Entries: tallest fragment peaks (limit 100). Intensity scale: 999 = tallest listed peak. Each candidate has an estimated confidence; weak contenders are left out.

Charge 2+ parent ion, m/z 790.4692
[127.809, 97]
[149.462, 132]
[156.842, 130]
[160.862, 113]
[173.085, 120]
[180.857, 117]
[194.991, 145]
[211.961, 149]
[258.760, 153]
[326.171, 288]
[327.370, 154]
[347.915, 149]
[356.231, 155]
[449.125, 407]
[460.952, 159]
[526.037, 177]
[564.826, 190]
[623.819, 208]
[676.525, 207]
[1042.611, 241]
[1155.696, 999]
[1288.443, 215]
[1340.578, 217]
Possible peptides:
  DPIVLGVDVIEGILK - possible
Annotation:
  1042.61 y(10)
  1155.70 y(11)
  326.17 b(3)

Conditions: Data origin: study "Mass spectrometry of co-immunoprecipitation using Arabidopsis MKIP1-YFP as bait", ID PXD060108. Organism of origin: Arabidopsis thaliana. Conditions of this sample: strain: Col-0; extract: anti-YFP co-immunoprecipitate. Proteolysis was carried out with trypsin. Mass spectrometer used: Q Exactive. These are deconvoluted peaks, so an ion of higher charge, the precursor included, can appear at its 1+ m/z.